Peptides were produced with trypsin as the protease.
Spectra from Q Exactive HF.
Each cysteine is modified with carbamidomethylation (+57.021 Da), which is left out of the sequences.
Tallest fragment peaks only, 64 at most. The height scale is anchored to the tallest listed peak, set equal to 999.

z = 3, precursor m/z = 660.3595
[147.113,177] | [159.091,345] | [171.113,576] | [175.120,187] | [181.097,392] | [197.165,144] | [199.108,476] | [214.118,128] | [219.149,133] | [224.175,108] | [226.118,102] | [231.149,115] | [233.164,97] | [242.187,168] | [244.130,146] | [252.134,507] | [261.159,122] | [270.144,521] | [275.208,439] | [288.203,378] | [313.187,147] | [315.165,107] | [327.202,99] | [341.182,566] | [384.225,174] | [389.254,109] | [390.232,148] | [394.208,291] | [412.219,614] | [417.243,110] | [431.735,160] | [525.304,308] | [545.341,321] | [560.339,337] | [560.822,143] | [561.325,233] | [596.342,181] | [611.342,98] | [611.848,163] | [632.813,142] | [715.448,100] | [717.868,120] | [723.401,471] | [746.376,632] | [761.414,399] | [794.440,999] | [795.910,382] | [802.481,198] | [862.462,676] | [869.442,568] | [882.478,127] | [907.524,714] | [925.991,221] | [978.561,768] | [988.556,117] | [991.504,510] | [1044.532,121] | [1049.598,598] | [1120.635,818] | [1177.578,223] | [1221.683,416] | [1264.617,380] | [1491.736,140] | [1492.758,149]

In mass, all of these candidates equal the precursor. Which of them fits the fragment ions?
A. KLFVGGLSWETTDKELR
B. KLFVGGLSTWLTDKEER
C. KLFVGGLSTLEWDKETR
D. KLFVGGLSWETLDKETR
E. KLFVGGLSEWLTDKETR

KLFVGGLSWETTDKELR, listed as A.

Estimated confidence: 99%
Peak identities: 175.12 y1, 288.20 y2, 417.24 y3, 761.41 y6, 862.46 y7, 431.74 y7^2, 991.50 y8, 1177.58 y9, 1264.62 y10, 632.81 y10^2, 1491.74 y13, 746.38 y13^2, 795.91 y14^2, 869.44 y15^2, 925.99 y16^2, 242.19 b2, 389.25 b3, 545.34 b5, 715.45 b7, 802.48 b8, 988.56 b9, 717.87 b13^2, 224.18 b2-18, 214.12 int(VGG), 315.17 int(GGLS), 327.20 int(VGGL), 159.09 W immonium